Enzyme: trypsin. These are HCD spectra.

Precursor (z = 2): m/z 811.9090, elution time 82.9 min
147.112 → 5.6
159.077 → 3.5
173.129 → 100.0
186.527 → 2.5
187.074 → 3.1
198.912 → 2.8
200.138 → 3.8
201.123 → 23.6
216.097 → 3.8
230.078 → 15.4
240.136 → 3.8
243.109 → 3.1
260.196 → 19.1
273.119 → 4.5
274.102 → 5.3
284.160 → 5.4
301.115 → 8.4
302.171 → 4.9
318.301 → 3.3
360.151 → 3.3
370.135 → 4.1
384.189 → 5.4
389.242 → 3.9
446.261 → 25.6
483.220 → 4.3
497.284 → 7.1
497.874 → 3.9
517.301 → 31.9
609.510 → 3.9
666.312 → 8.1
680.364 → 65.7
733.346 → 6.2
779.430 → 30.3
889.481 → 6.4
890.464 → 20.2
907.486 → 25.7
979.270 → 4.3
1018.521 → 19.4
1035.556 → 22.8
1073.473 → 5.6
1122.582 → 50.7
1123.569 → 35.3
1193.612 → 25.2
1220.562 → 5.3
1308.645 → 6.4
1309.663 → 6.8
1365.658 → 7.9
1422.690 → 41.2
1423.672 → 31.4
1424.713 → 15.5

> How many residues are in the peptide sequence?
The peptide has 16 residues.

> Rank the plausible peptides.
- SIGGDASQQVYAGELK: 99%

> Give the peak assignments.
147.112 (y1) | 159.077 (AS internal) | 173.129 (a2) | 201.123 (b2) | 216.097 (SQ internal) | 230.078 (GGD internal) | 240.136 (b3-H2O) | 260.196 (y2) | 274.102 (DAS internal) | 301.115 (GGDA internal) | 389.242 (y3) | 446.261 (y4) | 483.220 (b6-H2O) | 517.301 (y5) | 680.364 (y6) | 779.430 (y7) | 889.481 (y8-H2O) | 890.464 (y8-NH3) | 907.486 (y8) | 1018.521 (y9-NH3) | 1035.556 (y9) | 1122.582 (y10) | 1193.612 (y11) | 1308.645 (y12) | 1365.658 (y13) | 1422.690 (y14)

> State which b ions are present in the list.
b2.

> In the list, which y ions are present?
y1, y2, y3, y4, y5, y6, y7, y8, y9, y10, y11, y12, y13 and y14.